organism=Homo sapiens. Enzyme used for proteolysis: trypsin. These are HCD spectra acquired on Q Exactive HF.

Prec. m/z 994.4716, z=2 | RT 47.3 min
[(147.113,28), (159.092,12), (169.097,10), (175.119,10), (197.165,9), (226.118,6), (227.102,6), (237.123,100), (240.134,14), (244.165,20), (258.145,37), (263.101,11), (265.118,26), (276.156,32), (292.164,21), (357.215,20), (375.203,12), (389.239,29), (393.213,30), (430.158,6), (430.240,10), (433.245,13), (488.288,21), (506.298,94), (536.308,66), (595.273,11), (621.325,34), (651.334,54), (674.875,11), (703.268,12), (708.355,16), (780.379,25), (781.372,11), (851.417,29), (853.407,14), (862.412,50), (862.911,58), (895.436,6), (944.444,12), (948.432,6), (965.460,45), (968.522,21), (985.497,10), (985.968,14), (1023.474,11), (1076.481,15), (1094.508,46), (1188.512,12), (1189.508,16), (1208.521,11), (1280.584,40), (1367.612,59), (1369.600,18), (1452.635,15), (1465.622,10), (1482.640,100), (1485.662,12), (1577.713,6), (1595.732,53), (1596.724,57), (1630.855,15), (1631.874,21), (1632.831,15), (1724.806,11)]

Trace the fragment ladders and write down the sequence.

Precursor m/z 994.4716, charge 2+, neutral mass 1986.929 Da.

The y series goes from the C-terminus, and its starting value is water plus a proton (19.018):
y1 147.113: +128.095 = K
y2 276.156: +129.043 = E
y3 389.239: +113.083 = L/I
y4 536.308: +147.069 = F
y5 651.334: +115.026 = D
y6 780.379: +129.045 = E
y7 851.417: +71.038 = A
y8 965.460: +114.043 = N
y9 1094.508: +129.048 = E
y10 1280.584: +186.076 = W
y11 1367.612: +87.028 = S
y12 1482.640: +115.028 = D
y13 1595.732: +113.092 = L/I
Difference between MH+ and the last y ion: 392.20 = an unresolved gap

In the b series, reading runs from the N-terminus and begins at a proton (1.007):
b2 265.118: +264.111 = a gap, perhaps T + Y
b3 393.213: +128.095 = K
b4 506.298: +113.085 = L/I
b5 621.325: +115.027 = D
b6 708.355: +87.030 = S
b8 1023.474: +315.119 = a gap, perhaps E + W
b 1452.635: +429.161 = an unresolved gap

Sequence with mass gaps: [264.111 Da]KLDSWENAEDFLEK. L is written for L/I.

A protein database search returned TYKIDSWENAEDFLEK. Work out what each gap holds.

264.111 Da is TY, whose residues add up to 264.111.
The whole peptide comes to 1986.921 Da, against 1986.929 measured.

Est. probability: 99%
Assigned peaks:
| m/z | ion |
|---|---|
| 237.123 | a2 |
| 1482.640 | y12 |
| 506.298 | b4 |
| 536.308 | y4 |
| 1367.612 | y11 |
| 862.911 | y14(2+) iso1 |
| 1596.724 | y13 iso1 |
| 651.334 | y5 |
| 1595.732 | y13 |
| 862.412 | y14(2+) |
| 1094.508 | y9 |
| 965.460 | y8 |
| 1280.584 | y10 |
| 258.145 | y2-H2O |
| 621.325 | b5 |
| 276.156 | y2 |
| 393.213 | b3 |
| 851.417 | y7 |
| 389.239 | y3 |
| 147.113 | y1 |
| 265.118 | b2 |
| 780.379 | y6 |
| 292.164 | internal YK |
| 488.288 | b4-H2O |
| 357.215 | internal KID |
| 708.355 | b6 |
| 1452.635 | b12 |
| 1076.481 | y9-H2O |
| 985.968 | prec-NH3(2+) |
| 853.407 | y14-H2O(2+) |
| 375.203 | b3-H2O |
| 159.092 | W immonium |
| 263.101 | internal DF |
| 1023.474 | b8 |
| 1465.622 | y12-NH3 |
| 430.158 | internal NAED |
| 948.432 | y8-NH3 |
| 1577.713 | y13-H2O |